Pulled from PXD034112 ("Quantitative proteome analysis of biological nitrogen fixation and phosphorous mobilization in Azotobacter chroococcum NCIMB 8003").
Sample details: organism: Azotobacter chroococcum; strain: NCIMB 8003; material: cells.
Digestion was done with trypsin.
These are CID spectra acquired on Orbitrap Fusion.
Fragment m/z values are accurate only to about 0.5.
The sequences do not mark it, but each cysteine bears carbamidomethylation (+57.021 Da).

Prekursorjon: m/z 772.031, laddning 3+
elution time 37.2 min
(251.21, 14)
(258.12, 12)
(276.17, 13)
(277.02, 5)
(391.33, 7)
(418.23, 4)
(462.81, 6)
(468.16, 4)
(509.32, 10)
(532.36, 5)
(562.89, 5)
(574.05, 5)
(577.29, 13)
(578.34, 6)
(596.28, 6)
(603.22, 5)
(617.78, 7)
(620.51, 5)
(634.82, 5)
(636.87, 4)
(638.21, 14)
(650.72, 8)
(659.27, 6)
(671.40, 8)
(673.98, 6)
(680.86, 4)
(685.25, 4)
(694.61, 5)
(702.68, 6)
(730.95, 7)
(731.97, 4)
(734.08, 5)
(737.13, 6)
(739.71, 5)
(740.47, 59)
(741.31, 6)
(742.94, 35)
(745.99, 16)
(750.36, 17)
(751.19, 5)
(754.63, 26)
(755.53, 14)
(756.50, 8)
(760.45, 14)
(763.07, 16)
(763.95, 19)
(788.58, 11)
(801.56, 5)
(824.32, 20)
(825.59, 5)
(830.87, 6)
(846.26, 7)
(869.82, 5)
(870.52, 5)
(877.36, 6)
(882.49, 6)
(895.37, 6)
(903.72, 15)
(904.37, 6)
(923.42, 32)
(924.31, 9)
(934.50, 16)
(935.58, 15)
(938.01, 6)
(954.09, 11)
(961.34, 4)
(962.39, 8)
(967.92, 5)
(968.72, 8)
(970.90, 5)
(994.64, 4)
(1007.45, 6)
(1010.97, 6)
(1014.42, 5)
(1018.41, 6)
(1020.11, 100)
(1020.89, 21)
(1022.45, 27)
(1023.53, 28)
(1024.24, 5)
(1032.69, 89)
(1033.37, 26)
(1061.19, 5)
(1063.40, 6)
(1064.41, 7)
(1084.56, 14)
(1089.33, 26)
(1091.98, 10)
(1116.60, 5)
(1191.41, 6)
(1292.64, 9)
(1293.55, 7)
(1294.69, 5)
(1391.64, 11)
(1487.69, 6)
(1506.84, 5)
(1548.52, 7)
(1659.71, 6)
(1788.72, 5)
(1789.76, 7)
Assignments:
276.17: y2
391.33: y3
577.29: y5
740.47: y6
877.36: y7
934.50: y8
1063.40: y9
532.36: y9²⁺
596.28: y10²⁺
1292.64: y11
1391.64: y12
745.99: y13²⁺
903.72: y16²⁺
967.92: y17²⁺
1032.69: y18²⁺
1089.33: y19²⁺
251.21: b2
509.32: b4
638.21: b5
824.32: b7
923.42: b8
1022.45: b9
962.39: b17²⁺
1020.11: b18²⁺
1084.56: b19²⁺
258.12: y2-H2O
1659.71: y15-NH3
1023.53: y18-H2O²⁺
750.36: b6-NH3
1010.97: b18-H2O²⁺
578.34: y5 isotope
741.31: y6 isotope
751.19: b6-NH3 isotope
924.31: b8 isotope
1293.55: y11 isotope
Top hit: HIEEEEGVVTQEGHYSVDEK
Probability correct: 99%
Other contenders: n/a
PTMs: none
Molecular formula: C98H148N26O39
Theoretical neutral mass: 2313.0397 Da
Residues whose order the peaks leave open: E6-G7, S16-V17